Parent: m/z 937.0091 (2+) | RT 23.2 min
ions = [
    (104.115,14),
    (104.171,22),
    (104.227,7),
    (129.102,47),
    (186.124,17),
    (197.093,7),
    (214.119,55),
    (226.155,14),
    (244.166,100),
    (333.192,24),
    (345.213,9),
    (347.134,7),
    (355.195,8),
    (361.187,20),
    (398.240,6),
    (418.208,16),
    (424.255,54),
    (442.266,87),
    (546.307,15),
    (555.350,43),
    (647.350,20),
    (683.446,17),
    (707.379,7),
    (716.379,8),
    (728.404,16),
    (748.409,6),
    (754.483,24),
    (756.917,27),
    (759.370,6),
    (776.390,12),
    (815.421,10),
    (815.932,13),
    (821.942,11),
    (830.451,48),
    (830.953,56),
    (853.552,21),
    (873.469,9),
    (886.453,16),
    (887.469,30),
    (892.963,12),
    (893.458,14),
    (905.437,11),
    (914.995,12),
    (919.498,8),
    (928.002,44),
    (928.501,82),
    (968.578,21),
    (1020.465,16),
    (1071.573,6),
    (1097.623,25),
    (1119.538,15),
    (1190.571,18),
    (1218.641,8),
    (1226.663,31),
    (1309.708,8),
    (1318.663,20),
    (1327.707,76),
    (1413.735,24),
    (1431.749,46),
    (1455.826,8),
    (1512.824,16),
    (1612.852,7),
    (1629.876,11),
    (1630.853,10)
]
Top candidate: VNFGKTEEDVAKLPTPK 99%
Formula: C84H137N21O27; Precursor mass error: +2.3 ppm; Share of listed intensity explained: 87%; Cleavages seen: 15 of 16; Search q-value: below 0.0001; Protein's organism: Akkermansia muciniphila; Order taken from the database: P16-K17
Ion assignments: y1-H2O 129.102 | a2 186.124 | b2-NH3 197.093 | b2 214.119 | y2-H2O 226.155 | y2 244.166 | a3 333.192 | y3 345.213 | b3 361.187 | b4 418.208 | y4-H2O 424.255 | y4 442.266 | b5 546.307 | y5 555.350 | b6 647.350 | y6 683.446 | b13-H2O++ 707.379 | b13++ 716.379 | y13++ 728.404 | y14-NH3++ 748.409 | y7 754.483 | y14++ 756.917 | b7-NH3 759.370 | b7 776.390 | b15++ 815.421 | y15-NH3++ 821.942 | y15++ 830.451 | y15++ M+1 830.953 | y8 853.552 | y16++ 887.469 | b8 905.437 | p-H2O++ 928.002 | p-NH3++ 928.501 | y9 968.578 | b9 1020.465 | y10 1097.623 | b10 1119.538 | b11 1190.571 | y11 1226.663 | y12-H2O 1309.708 | b12 1318.663 | y12 1327.707 | b13-H2O 1413.735 | b13 1431.749 | y14 1512.824

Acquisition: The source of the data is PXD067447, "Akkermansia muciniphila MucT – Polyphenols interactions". In terms of species, the sample is from Akkermansia muciniphila ATCC BAA-835. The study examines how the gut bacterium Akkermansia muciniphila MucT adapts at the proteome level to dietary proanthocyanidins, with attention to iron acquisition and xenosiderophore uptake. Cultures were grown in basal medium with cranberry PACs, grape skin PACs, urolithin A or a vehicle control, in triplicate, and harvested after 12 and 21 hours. Experimental condition: strain: MucT (ATCC BAA-835); material: cells; medium: basal medium; treatment: vehicle control; time: 21 h. Proteolysis: trypsin. Acquisition: HCD on Orbitrap Exploris 480.